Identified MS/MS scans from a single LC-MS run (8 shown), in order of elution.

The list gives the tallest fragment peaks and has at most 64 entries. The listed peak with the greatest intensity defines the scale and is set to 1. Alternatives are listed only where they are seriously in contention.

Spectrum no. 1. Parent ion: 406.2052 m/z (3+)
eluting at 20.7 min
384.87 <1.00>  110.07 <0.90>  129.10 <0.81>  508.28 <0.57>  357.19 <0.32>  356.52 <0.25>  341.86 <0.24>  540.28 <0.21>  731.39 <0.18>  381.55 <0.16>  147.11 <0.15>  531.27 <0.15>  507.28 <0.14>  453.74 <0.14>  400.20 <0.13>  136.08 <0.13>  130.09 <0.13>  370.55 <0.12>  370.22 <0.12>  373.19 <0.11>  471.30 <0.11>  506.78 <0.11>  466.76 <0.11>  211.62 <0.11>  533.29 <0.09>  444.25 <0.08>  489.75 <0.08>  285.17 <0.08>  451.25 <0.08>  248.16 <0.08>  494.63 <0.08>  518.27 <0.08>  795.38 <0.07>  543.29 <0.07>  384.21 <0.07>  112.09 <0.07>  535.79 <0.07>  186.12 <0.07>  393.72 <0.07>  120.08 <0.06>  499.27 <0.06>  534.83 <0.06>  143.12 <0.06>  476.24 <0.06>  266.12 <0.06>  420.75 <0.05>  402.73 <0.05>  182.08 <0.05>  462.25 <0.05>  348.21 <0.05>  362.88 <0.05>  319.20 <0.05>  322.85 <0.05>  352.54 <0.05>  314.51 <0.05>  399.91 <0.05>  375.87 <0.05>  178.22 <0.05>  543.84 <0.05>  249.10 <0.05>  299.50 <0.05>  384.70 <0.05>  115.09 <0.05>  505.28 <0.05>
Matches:
1. HQRPTFRQM[Oxidation] (99%)
Peak assignments: {"795.38": "y6", "476.24": "y7++", "540.28": "y8++", "266.12": "b2", "211.62": "b3++", "462.25": "b7++", "731.39": "y6-CH4SO", "444.25": "y7-CH4SO++", "508.28": "y8-CH4SO++", "531.27": "y8-H2O++", "249.10": "b2-NH3", "453.74": "b7-NH3++", "384.87": "parent-CH4SO+++", "400.20": "parent-H2O+++", "110.07": "imm(H)", "112.09": "imm(R-NH3)", "120.08": "imm(F)"}

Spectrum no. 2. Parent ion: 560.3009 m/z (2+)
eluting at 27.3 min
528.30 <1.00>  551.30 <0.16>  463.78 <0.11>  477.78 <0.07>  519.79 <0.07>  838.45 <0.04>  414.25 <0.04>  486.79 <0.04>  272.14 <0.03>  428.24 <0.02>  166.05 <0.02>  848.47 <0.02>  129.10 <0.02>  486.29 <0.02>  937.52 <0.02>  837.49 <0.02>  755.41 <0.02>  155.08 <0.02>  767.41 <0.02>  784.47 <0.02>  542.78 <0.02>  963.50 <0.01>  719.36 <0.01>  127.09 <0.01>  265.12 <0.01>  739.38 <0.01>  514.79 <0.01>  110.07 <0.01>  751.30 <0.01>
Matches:
1. RDQVRTVVM[Oxidation] (99%)
Peak assignments: {"166.05": "y1", "265.12": "y2", "848.47": "y7", "963.50": "y8", "272.14": "b2", "428.24": "b7++", "477.78": "b8++", "784.47": "y7-CH4SO", "739.38": "b6-NH3", "838.45": "b7-NH3", "937.52": "b8-NH3", "528.30": "parent-CH4SO++", "551.30": "parent-H2O++"}

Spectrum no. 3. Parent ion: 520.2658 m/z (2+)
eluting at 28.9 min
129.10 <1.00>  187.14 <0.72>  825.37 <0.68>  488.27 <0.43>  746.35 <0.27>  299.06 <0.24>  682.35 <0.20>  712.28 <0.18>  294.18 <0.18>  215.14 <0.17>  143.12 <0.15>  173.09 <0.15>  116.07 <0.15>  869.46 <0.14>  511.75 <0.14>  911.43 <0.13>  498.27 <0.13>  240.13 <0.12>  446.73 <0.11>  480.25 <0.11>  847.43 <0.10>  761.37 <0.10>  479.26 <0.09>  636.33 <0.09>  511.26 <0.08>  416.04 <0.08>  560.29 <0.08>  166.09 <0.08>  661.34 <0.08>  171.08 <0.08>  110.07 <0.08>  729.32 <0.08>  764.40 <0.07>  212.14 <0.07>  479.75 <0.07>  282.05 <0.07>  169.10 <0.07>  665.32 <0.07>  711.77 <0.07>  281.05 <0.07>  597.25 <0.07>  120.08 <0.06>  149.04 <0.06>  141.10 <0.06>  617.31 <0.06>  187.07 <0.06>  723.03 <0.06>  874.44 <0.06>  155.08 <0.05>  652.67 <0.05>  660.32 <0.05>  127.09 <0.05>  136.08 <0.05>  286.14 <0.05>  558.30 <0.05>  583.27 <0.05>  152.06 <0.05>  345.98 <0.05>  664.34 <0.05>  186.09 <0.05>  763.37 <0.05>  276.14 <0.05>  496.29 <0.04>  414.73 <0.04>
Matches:
1. KM[Oxidation]QGVGEKF (99%)
Peak assignments: {"166.09": "y1", "294.18": "y2", "480.25": "y4", "636.33": "y6", "764.40": "y7", "911.43": "y8", "276.14": "b2", "560.29": "b5", "617.31": "b6", "746.35": "b7", "874.44": "b8", "847.43": "y8-CH4SO", "212.14": "b2-CH4SO", "496.29": "b5-CH4SO", "682.35": "b7-CH4SO", "729.32": "b7-NH3", "488.27": "parent-CH4SO++", "511.26": "parent-H2O++", "511.75": "parent-NH3++", "120.08": "imm(F)"}

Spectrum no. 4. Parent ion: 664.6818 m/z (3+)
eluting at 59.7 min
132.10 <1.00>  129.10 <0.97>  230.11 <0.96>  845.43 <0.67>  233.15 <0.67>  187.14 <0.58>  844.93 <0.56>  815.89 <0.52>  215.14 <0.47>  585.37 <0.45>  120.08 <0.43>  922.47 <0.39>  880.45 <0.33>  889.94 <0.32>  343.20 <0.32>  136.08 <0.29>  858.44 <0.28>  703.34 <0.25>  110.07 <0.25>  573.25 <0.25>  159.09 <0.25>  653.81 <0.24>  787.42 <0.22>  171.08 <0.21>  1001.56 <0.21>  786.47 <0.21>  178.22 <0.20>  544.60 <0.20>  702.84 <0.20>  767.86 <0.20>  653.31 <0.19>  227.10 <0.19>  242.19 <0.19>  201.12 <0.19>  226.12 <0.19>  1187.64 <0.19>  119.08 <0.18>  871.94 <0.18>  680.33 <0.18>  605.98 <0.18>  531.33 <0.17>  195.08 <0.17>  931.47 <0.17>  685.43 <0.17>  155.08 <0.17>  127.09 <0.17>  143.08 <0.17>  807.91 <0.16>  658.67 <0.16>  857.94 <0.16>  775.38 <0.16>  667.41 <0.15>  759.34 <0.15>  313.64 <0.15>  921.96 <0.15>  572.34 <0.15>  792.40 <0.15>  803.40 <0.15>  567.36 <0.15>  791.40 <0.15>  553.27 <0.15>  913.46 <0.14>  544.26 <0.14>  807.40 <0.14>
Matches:
1. TQLKTITSQWKEEDATL (99%)
Peak assignments: {"132.10": "y1", "233.15": "y2", "230.11": "b2", "343.20": "b3", "572.34": "b5", "685.43": "b6", "786.47": "b7", "1001.56": "b9", "1187.64": "b10", "787.42": "b13++", "844.93": "b14++", "880.45": "b15++", "215.14": "y2-H2O", "667.41": "b6-H2O", "921.96": "b16-H2O++", "658.67": "parent-H2O+++", "159.09": "imm(W)", "845.43": "b14++ isotope"}

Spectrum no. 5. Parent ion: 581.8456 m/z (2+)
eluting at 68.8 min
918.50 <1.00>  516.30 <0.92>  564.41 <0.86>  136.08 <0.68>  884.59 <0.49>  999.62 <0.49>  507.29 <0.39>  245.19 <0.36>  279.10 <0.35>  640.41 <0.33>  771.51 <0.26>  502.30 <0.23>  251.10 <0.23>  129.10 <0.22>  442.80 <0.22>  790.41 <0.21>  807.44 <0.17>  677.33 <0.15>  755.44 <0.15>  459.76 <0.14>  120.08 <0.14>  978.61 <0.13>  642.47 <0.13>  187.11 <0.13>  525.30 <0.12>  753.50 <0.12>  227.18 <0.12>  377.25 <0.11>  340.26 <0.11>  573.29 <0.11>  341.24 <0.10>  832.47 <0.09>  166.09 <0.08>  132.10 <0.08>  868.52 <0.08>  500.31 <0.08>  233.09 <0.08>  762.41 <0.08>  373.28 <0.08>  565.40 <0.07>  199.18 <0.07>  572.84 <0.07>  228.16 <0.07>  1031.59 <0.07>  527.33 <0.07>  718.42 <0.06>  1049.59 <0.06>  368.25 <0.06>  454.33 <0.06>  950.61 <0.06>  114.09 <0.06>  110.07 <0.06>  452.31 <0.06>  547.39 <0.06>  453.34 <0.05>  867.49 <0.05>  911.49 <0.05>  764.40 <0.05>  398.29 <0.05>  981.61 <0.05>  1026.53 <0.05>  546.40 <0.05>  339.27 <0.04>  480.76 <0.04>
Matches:
1. YDLERIKLL (99%)
Peak assignments: {"132.10": "y1", "245.19": "y2", "373.28": "y3", "642.47": "y5", "771.51": "y6", "884.59": "y7", "442.80": "y7++", "999.62": "y8", "500.31": "y8++", "279.10": "b2", "677.33": "b5", "790.41": "b6", "918.50": "b7", "459.76": "b7++", "1031.59": "b8", "516.30": "b8++", "114.09": "y1-H2O", "227.18": "y2-H2O", "753.50": "y6-H2O", "377.25": "y6-H2O++", "981.61": "y8-H2O", "507.29": "b8-H2O++", "251.10": "a2", "762.41": "a6", "572.84": "parent-H2O++", "398.29": "internal RIK", "527.33": "internal ERIK", "136.08": "imm(Y)"}

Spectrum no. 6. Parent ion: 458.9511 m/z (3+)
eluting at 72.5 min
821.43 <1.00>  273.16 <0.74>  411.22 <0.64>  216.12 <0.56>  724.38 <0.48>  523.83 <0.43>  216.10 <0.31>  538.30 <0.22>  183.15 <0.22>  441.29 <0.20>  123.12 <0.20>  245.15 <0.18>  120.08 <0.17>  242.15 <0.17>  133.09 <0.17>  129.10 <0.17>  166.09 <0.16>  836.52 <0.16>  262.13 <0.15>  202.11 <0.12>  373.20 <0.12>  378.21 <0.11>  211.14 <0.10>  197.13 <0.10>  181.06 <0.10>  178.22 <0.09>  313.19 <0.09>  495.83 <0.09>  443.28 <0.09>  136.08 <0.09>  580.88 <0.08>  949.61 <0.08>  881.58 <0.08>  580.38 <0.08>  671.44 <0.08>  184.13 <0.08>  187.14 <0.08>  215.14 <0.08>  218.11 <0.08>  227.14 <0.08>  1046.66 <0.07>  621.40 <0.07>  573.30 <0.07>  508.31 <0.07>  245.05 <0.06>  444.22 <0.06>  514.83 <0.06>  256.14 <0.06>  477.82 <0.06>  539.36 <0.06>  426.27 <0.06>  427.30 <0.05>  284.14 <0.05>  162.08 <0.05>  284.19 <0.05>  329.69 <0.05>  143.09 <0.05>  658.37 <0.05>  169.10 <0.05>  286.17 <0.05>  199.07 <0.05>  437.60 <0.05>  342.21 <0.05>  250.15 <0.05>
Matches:
1. SQIPLSKIKTLF (99%)
Peak assignments: {"166.09": "y1", "508.31": "y4", "621.40": "y5", "836.52": "y7", "949.61": "y8", "1046.66": "y9", "523.83": "y9++", "580.38": "y10++", "216.10": "b2", "514.83": "y9-H2O++", "199.07": "b2-NH3", "120.08": "imm(F)", "580.88": "y10++ isotope"}

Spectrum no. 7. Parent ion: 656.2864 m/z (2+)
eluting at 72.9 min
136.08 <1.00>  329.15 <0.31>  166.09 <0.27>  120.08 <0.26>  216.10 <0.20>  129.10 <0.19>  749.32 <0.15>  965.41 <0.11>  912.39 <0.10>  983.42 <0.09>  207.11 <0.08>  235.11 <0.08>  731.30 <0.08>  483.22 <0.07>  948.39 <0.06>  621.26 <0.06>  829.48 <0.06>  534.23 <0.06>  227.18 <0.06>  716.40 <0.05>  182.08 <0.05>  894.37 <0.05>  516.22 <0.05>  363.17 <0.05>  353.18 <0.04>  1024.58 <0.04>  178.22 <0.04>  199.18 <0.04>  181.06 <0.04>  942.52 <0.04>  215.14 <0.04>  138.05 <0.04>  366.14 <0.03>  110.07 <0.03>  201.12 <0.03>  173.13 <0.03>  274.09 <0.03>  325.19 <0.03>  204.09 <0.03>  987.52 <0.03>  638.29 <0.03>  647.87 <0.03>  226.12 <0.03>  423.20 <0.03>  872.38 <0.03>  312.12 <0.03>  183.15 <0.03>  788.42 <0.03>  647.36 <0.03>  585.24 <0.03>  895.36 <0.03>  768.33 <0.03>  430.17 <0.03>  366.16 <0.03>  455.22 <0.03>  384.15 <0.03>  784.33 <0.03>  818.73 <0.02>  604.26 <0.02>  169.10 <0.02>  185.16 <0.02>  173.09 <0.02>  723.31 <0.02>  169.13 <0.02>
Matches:
1. SQFGGGSQYAYF (99%)
Peak assignments: {"166.09": "y1", "329.15": "y2", "216.10": "b2", "363.17": "b3", "534.23": "b6", "621.26": "b7", "749.32": "b8", "912.39": "b9", "983.42": "b10", "516.22": "b6-H2O", "731.30": "b8-H2O", "894.37": "b9-H2O", "895.36": "b9-NH3", "965.41": "b10-H2O", "207.11": "internal YA-CO", "235.11": "internal YA", "120.08": "imm(F)", "136.08": "imm(Y)"}

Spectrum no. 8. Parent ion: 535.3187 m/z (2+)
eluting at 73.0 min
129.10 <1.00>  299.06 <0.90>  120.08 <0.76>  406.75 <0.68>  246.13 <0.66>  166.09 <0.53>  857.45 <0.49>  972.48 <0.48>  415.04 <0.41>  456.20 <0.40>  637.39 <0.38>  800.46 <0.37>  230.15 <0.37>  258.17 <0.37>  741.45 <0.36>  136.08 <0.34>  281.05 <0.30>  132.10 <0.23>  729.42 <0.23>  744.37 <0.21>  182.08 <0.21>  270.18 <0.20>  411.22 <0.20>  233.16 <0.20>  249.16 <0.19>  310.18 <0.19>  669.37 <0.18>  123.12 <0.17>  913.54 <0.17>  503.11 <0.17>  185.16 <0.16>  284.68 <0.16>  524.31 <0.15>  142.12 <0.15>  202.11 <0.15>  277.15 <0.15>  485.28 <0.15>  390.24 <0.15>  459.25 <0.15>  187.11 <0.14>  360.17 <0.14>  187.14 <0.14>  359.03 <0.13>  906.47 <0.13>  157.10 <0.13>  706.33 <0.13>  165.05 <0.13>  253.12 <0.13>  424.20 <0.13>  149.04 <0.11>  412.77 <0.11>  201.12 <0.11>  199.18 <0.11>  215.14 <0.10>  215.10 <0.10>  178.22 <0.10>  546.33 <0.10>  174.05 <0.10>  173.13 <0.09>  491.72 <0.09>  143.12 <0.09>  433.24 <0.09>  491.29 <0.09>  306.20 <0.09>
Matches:
1. GVIYLITKY (99%)
Peak assignments: {"182.08": "y1", "310.18": "y2", "411.22": "y3", "524.31": "y4", "637.39": "y5", "800.46": "y6", "913.54": "y7", "157.10": "b2", "270.18": "b3", "433.24": "b4", "546.33": "b5", "129.10": "a2", "390.24": "internal IYL", "491.29": "internal YLIT", "136.08": "imm(Y)"}
Likely co-fragmented peptide: VDLTRSFSF/2 at m/z 536.28, with y1 166.09, b2 215.10, y2 253.12, y6 744.37, y7 857.45, b8 906.47, y8 972.48

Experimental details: Organism of origin: Homo sapiens. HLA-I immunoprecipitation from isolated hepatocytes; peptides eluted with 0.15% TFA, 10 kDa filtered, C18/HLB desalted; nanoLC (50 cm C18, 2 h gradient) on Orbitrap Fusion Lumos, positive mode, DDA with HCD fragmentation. Recorded for this sample: extract: HLA-I bound peptides (immunoprecipitation). No protease was used to prepare these peptides. The measurements used Orbitrap Fusion Lumos as the mass spectrometer and HCD for fragmentation.